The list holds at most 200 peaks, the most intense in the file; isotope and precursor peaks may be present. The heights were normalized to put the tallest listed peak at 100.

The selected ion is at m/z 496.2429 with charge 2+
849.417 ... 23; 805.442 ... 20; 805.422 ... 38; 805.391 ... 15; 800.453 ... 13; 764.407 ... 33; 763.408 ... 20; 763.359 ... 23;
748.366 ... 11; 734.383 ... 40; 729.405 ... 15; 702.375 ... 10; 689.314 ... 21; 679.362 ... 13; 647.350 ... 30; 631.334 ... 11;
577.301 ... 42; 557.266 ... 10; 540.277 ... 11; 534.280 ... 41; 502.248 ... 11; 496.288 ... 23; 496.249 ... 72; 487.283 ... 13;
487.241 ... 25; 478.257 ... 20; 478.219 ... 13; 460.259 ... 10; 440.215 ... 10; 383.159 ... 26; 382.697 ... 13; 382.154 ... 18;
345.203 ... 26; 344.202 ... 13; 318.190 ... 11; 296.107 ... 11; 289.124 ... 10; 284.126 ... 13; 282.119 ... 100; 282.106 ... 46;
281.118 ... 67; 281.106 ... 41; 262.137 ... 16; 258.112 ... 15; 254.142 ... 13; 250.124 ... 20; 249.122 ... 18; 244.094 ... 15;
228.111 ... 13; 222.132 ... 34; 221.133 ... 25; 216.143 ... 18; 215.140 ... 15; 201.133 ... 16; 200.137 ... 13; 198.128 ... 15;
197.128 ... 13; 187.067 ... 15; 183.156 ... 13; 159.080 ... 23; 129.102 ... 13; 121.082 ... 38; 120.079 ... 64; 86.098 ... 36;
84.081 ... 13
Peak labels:
L/I immonium 86.10
b3 258.11
b5-H2O 440.22
p-H2O++ 487.24
p++ 496.25
y4 534.28
y5 647.35
y6 734.38
y7 805.42
Possible identities: {"GEASLEVMR": "95%"}
PTMs: none; Chemical formula: C40H70N12O15S; Mass error: -9.3 ppm; Matched intensity: 20%; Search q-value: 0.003; Protein match: Rootletin (CROCC, Q5TZA2); Position in protein: 1334-1342; Stretches of unproven order: G1-E2, E6-R9

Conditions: This one is from Homo sapiens. Sample conditions: material: induced pluripotent stem cells; strain: 32R1-P32. Proteolysis was carried out with trypsin. The instrument was TripleTOF 5600.